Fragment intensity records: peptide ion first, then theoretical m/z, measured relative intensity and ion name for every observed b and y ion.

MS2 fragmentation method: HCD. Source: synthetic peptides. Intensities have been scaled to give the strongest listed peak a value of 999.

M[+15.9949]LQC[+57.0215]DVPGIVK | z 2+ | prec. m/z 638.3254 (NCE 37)
* 147.113 : 160 y1
* 246.181 : 255 y2
* 261.127 : 130 b2
* 359.265 : 34 y3
* 389.185 : 171 b3
* 416.287 : 64 y4
* 513.340 : 999 y5
* 549.216 : 7 b4
* 612.408 : 173 y6
* 664.243 : 41 b5
* 727.435 : 88 y7
* 763.311 : 25 b6
* 887.466 : 191 y8
* 1015.524 : 76 y9
* 1128.608 : 17 y10

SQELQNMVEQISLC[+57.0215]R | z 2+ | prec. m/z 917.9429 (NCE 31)
* 175.119 : 146 y1
* 216.098 : 974 b2
* 335.150 : 288 y2
* 345.140 : 999 b3
* 448.234 : 199 y3
* 458.225 : 291 b4
* 535.266 : 944 y4
* 586.283 : 89 b5
* 648.350 : 318 y5
* 700.326 : 94 b6
* 776.408 : 432 y6
* 831.367 : 128 b7
* 905.451 : 975 y7
* 930.435 : 29 b8
* 1004.519 : 881 y8
* 1135.560 : 452 y9
* 1249.603 : 820 y10
* 1377.661 : 530 y11
* 1490.745 : 178 y12
* 1619.788 : 98 y13

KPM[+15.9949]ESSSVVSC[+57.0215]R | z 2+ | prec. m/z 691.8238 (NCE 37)
* 175.119 : 220 y1
* 226.155 : 249 b2
* 335.150 : 86 y2
* 422.182 : 278 y3
* 502.233 : 23 b4
* 521.250 : 282 y4
* 620.318 : 143 y5
* 627.776 : 565 y11(2+)
* 707.350 : 334 y6
* 794.383 : 400 y7
* 862.398 : 42 b8
* 881.415 : 666 y8
* 1010.457 : 999 y9
* 1157.493 : 224 y10
* 1254.545 : 161 y11

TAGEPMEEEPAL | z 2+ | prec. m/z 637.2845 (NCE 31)
* 132.102 : 298 y1
* 173.092 : 172 b2
* 203.139 : 149 y2
* 230.114 : 121 b3
* 300.192 : 999 y3
* 359.156 : 201 b4
* 429.234 : 37 y4
* 456.209 : 18 b5
* 587.249 : 107 b6
* 716.292 : 132 b7
* 845.335 : 185 b8
* 915.413 : 90 y8
* 974.377 : 476 b9
* 1044.455 : 14 y9
* 1142.467 : 79 b11

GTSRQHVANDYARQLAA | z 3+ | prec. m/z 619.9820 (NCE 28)
* 159.076 : 139 b2
* 161.092 : 417 y2
* 334.167 : 542 b6(2+)
* 383.701 : 756 b7(2+)
* 419.220 : 400 b8(2+)
* 476.241 : 71 b9(2+)
* 533.755 : 231 b10(2+)
* 596.309 : 91 y11(2+)
* 667.327 : 435 b6
* 792.436 : 171 y7
* 849.427 : 999 b15(2+)
* 850.435 : 309 y15(2+)
* 884.945 : 314 b16(2+)
* 907.463 : 83 y8
* 1021.506 : 348 y9
* 1092.543 : 490 y10

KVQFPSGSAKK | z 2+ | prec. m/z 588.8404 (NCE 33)
* 147.113 : 333 y1
* 228.171 : 98 b2
* 275.208 : 152 y2
* 337.695 : 47 y7(2+)
* 346.245 : 48 y3
* 356.229 : 94 b3
* 433.277 : 39 y4
* 490.298 : 73 y5
* 503.298 : 121 b4
* 524.793 : 103 y10(2+)
* 577.330 : 70 y6
* 674.383 : 999 y7
* 821.452 : 514 y8
* 831.436 : 63 b8
* 902.473 : 177 b9
* 949.510 : 383 y9
* 1030.568 : 169 b10
* 1048.579 : 362 y10

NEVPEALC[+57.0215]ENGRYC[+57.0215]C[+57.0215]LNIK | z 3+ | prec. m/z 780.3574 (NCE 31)
* 147.113 : 61 y1
* 244.093 : 142 b2
* 244.166 : 12 y4(2+)
* 260.197 : 64 y2
* 343.161 : 198 b3
* 374.240 : 58 y3
* 487.324 : 18 y4
* 592.289 : 13 y9(2+)
* 647.354 : 23 y5
* 649.311 : 55 y10(2+)
* 685.312 : 12 b12(2+)
* 713.832 : 58 y11(2+)
* 793.847 : 288 y12(2+)
* 807.385 : 14 y6
* 850.389 : 216 y13(2+)
* 885.908 : 267 y14(2+)
* 950.429 : 171 y15(2+)
* 970.448 : 16 y7
* 998.956 : 999 y16(2+)
* 1297.614 : 14 y10
* 1426.657 : 13 y11
* 1586.687 : 24 y12

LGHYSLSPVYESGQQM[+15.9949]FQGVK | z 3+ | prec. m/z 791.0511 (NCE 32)
* 147.113 : 656 y1
* 171.113 : 10 b2
* 246.181 : 103 y2
* 303.203 : 767 y3
* 308.172 : 359 b3
* 363.186 : 14 y6(2+)
* 379.695 : 33 b7(2+)
* 427.215 : 42 y7(2+)
* 428.222 : 671 b8(2+)
* 431.261 : 309 y4
* 471.235 : 249 b4
* 477.756 : 134 b9(2+)
* 491.245 : 33 y8(2+)
* 519.755 : 37 y9(2+)
* 558.267 : 303 b5
* 559.287 : 168 b10(2+)
* 563.271 : 98 y10(2+)
* 578.330 : 454 y5
* 623.809 : 58 b11(2+)
* 627.793 : 11 y11(2+)
* 671.351 : 376 b6
* 695.836 : 10 b13(2+)
* 709.324 : 35 y12(2+)
* 725.365 : 380 y6
* 758.383 : 999 b7
* 759.865 : 23 b14(2+)
* 807.385 : 28 y14(2+)
* 823.894 : 25 b15(2+)
* 853.424 : 343 y7
* 855.436 : 122 b8
* 897.412 : 20 b16(2+)
* 954.504 : 921 b9
* 981.482 : 119 y8
* 1032.491 : 15 y18(2+)
* 1038.504 : 333 y9
* 1117.568 : 196 b10
* 1125.536 : 432 y10
* 1246.610 : 116 b11
* 1254.578 : 162 y11
* 1333.642 : 45 b12
* 1390.664 : 23 b13
* 1417.642 : 91 y12
* 1518.722 : 28 b14
* 1646.781 : 13 b15

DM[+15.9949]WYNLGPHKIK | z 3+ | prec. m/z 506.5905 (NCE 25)
* 147.113 : 30 y1
* 260.197 : 25 y2
* 263.070 : 229 b2
* 311.705 : 25 y5(2+)
* 340.216 : 41 y6(2+)
* 388.292 : 8 y3
* 396.758 : 21 y7(2+)
* 449.149 : 34 b3
* 453.780 : 90 y8(2+)
* 525.351 : 6 y4
* 535.311 : 394 y9(2+)
* 622.404 : 55 y5
* 628.351 : 999 y10(2+)
* 679.425 : 78 y6
* 701.869 : 5 y11(2+)
* 726.255 : 14 b5
* 792.509 : 22 y7
* 906.552 : 63 y8
* 1069.615 : 18 y9

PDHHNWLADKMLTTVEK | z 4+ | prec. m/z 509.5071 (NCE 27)
* 147.113 : 432 y1
* 213.087 : 369 b2
* 244.106 : 71 b4(2+)
* 276.155 : 136 y2
* 301.128 : 254 b5(2+)
* 350.146 : 99 b3
* 375.224 : 72 y3
* 394.167 : 529 b6(2+)
* 411.225 : 137 y7(2+)
* 449.208 : 137 b11(3+)
* 450.709 : 445 b7(2+)
* 475.273 : 144 y8(2+)
* 476.271 : 310 y4
* 486.228 : 114 b8(2+)
* 486.903 : 200 b12(3+)
* 520.586 : 141 b13(3+)
* 532.786 : 109 y9(2+)
* 543.741 : 166 b9(2+)
* 562.628 : 145 y14(3+)
* 568.305 : 999 y10(2+)
* 577.319 : 903 y5
* 607.789 : 283 b10(2+)
* 608.314 : 767 y15(3+)
* 624.847 : 802 y11(2+)
* 646.656 : 455 y16(3+)
* 673.309 : 185 b11(2+)
* 690.403 : 566 y6
* 717.887 : 248 y12(2+)
* 774.908 : 142 y13(2+)
* 787.327 : 111 b6

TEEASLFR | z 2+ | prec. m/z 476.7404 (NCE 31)
* 175.119 : 239 y1
* 231.098 : 485 b2
* 322.187 : 164 y2
* 360.140 : 50 b3
* 435.271 : 102 y3
* 522.303 : 265 y4
* 593.341 : 492 y5
* 722.383 : 999 y6
* 851.426 : 97 y7

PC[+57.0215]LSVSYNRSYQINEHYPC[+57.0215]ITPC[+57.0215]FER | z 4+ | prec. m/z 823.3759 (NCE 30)
* 175.119 : 96 y1
* 226.119 : 18 y3(2+)
* 258.091 : 557 b2
* 354.660 : 13 y5(2+)
* 371.175 : 174 b3
* 451.230 : 9 y3
* 458.207 : 70 b4
* 539.261 : 30 b9(2+)
* 557.275 : 10 b5
* 582.777 : 10 b10(2+)
* 590.268 : 350 y9(2+)
* 611.261 : 8 y4
* 644.307 : 10 b6
* 650.304 : 211 b16(3+)
* 671.800 : 122 y10(2+)
* 704.658 : 82 b17(3+)
* 708.313 : 270 y5
* 728.338 : 69 b12(2+)
* 737.009 : 13 b18(3+)
* 740.329 : 34 y11(2+)
* 784.880 : 42 b13(2+)
* 790.353 : 93 b19(3+)
* 790.697 : 27 y18(3+)
* 807.371 : 11 b7
* 809.361 : 217 y6
* 828.711 : 14 y19(3+)
* 841.901 : 52 b14(2+)
* 906.423 : 161 b15(2+)
* 912.076 : 31 y21(3+)
* 918.414 : 34 y14(2+)
* 922.445 : 112 y7
* 945.099 : 13 y22(3+)
* 974.110 : 96 y23(3+)
* 974.952 : 96 b16(2+)
* 1011.804 : 117 y24(3+)
* 1056.484 : 95 b17(2+)
* 1065.148 : 63 y25(3+)
* 1082.476 : 103 y8
* 1179.529 : 999 y9
* 1342.592 : 102 y10
* 1455.669 : 13 b12